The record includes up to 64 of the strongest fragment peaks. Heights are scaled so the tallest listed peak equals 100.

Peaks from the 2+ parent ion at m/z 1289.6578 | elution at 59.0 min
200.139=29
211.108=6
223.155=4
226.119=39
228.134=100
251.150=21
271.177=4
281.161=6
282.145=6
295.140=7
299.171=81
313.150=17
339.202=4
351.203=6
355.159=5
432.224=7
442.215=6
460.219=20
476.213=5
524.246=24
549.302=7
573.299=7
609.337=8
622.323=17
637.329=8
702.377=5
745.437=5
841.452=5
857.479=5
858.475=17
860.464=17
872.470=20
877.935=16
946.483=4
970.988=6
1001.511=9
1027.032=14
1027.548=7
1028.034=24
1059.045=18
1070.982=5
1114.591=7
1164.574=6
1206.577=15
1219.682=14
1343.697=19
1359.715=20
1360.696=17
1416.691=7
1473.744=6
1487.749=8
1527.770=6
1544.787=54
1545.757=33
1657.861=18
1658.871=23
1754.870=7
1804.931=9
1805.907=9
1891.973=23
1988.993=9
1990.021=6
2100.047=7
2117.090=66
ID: NLAYPQSFIGGSTQLEHIRDFGK 99%
Mods: none
Elemental formula: C116H176N32O35
Theoretical neutral mass: 2577.2976 Da
Precursor mass error: +1.3 ppm
Explained intensity: 66%
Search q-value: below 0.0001
Fragment ions: a(2) (200.14) | b(2)-NH3 (211.11) | int HI-CO (223.16) | int PQ (226.12) | b(2) (228.13) | int HI (251.15) | a(3) (271.18) | b(3)-H2O (281.16) | b(3)-NH3 (282.15) | int PQS-H2O (295.14) | b(3) (299.17) | int PQS (313.15) | y(3) (351.20) | int AYPQ (460.22) | int YPQS (476.21) | int PQSFI (573.30) | y(5) (622.32) | y(7) (872.47) | y(17)++ (946.48) | y(8) (1001.51) | y(19)++ (1059.05) | y(9) (1114.59) | y(11) (1343.70) | y(13) (1487.75) | y(14)-NH3 (1527.77) | y(14) (1544.79) | y(15) (1657.86) | y(15) M+1 (1658.87) | y(16) (1804.93) | y(17) (1891.97) | y(19)-NH3 (2100.05) | y(19) (2117.09)

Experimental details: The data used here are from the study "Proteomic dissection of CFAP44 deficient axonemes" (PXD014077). The sample was prepared from Leishmania mexicana MHOM/GT/2001/U1103. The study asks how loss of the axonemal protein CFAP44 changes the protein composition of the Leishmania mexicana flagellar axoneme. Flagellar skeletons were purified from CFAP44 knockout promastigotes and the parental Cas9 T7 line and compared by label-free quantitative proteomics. Recorded for this sample: strain: MHOM/GT/2001/U1103 Cas9 T7; material: flagellar skeletons (axonemes) of promastigotes; genotype: parental (Cas9 T7); extract: detergent- and salt-insoluble flagellar skeleton fraction. For digestion, trypsin was used. Acquisition: HCD on Q Exactive.